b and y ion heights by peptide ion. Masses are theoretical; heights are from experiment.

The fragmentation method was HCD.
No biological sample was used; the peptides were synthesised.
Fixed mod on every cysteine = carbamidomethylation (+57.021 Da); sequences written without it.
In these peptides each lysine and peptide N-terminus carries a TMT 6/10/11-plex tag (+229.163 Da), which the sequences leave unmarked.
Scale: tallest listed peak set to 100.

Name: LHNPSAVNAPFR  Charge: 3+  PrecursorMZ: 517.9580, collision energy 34
175.1190 10 y1
210.1237 3 y3^2
240.6602 26 b2^2
297.6817 100 b3^2
322.1874 2 y2
343.2543 27 b1
346.2081 18 b4^2
389.7241 35 b5^2
419.2401 28 y3
425.2426 19 b6^2
474.7769 4 b7^2
479.7589 20 y9^2
480.3132 69 b2
490.2773 23 y4
531.7983 3 b8^2
567.3169 2 b9^2
594.3561 62 b3
604.3202 69 y5
703.3886 39 y6
774.4257 57 y7
778.4409 1 b5
849.4780 4 b6
861.4577 29 y8
948.5464 1 b7
958.5105 28 y9

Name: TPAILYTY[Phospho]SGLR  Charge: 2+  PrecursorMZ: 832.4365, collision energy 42
175.1190 72 y1
288.2030 14 y2
331.2179 100 b1
345.2245 16 y3
428.2707 2 b2
432.2565 14 y4
499.3078 46 b3
612.3918 47 b4
675.2862 9 y5
725.4759 37 b5
776.3339 16 y6
888.5392 10 b6
939.3972 23 y7
989.5869 4 b7
1052.4812 23 y8
1165.5653 9 y9
1333.6552 34 y11

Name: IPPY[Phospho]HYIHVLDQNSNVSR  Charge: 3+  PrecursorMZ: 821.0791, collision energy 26
175.1190 5 y1
262.1510 5 y2
343.2543 100 b1
459.2278 19 b5^2
540.7595 31 b6^2
562.2944 4 y5
597.3015 26 b7^2
634.8207 26 y11^2
665.8310 42 b8^2
676.3373 5 y6
715.3652 36 b9^2
771.9072 12 b10^2
772.8944 8 y13^2
804.3959 23 y7
829.4207 28 b11^2
893.4500 2 b12^2
917.4484 4 b5
919.4228 14 y8
950.4714 2 b13^2
1032.5068 23 y9
1051.0089 6 b15^2
1059.9915 72 y17^2
1080.5117 2 b6
1131.5753 12 y10
1193.5957 7 b7
1268.6342 12 y11
1381.7183 4 y12